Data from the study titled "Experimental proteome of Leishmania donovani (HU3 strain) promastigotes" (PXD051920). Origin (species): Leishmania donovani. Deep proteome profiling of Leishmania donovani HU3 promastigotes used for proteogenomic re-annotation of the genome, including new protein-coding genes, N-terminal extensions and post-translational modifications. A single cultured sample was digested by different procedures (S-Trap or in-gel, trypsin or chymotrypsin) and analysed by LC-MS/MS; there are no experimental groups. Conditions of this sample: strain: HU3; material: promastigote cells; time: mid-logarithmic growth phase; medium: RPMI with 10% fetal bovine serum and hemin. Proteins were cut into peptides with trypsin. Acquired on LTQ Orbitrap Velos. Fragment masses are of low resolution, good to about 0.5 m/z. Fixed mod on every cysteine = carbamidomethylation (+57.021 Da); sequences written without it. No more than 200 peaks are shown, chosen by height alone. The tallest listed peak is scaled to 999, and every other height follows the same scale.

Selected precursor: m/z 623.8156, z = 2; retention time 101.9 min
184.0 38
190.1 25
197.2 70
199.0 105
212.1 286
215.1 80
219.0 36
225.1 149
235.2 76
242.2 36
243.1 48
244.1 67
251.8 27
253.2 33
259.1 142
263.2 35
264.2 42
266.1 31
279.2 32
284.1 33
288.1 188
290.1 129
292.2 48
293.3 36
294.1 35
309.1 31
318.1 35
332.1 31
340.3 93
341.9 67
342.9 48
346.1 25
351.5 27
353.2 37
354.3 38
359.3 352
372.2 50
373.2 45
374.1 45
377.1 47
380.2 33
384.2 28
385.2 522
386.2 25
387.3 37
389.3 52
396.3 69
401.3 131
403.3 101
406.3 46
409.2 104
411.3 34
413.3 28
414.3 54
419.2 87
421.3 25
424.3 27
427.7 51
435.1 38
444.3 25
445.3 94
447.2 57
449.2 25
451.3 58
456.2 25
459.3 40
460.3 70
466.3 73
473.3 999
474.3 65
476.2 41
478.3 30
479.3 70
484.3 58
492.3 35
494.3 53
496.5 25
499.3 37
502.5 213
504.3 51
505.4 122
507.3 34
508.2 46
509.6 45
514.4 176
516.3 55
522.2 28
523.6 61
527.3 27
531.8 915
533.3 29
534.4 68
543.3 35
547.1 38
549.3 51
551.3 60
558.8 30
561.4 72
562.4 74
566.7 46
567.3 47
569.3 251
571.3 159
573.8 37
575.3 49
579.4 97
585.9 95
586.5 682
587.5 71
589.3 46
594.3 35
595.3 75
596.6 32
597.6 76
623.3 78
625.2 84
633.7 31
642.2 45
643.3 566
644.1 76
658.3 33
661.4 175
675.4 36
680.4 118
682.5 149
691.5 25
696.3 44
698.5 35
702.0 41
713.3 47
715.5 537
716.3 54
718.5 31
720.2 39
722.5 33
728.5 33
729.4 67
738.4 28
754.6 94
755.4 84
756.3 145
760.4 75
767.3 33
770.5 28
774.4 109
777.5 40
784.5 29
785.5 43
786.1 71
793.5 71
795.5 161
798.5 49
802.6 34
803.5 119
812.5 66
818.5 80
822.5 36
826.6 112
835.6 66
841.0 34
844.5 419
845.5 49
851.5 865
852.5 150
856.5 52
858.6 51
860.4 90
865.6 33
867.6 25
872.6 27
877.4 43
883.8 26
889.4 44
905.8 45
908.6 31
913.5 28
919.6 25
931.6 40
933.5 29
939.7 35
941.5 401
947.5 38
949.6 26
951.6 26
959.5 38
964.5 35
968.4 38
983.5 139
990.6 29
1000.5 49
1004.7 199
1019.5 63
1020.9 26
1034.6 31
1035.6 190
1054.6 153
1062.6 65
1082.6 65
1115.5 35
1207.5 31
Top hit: ELCEEINAIR (99%)
PTMs: only the fixed ones; Error: +11.5 ppm; Explained intensity: 36%; Backbone bonds with an ion: 7 of 9; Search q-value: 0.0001; Measured neutral mass: 1245.617 Da
Peak identities: 288.1 y2+ | 359.3 y3+ | 473.3 y4+ | 586.5 y5+ | 715.5 y6+ | 844.5 y7+ | 1004.7 y8+ | 243.1 b2+ | 403.3 b3+ | 661.4 b5+ | 774.4 b6+ | 959.5 b8+ | 225.1 b2-H2O+ | 385.2 b3-H2O+ | 514.4 b4-H2O+ | 643.3 b5-H2O+ | 756.3 b6-H2O+ | 941.5 b8-H2O+ | 1054.6 b9-H2O+ | 215.1 a2+ | 386.2 b3-H2O+ M+1 | 474.3 y4+ M+1 | 587.5 y5+ M+1 | 644.1 b5-H2O+ M+1 | 716.3 y6+ M+1 | 845.5 y7+ M+1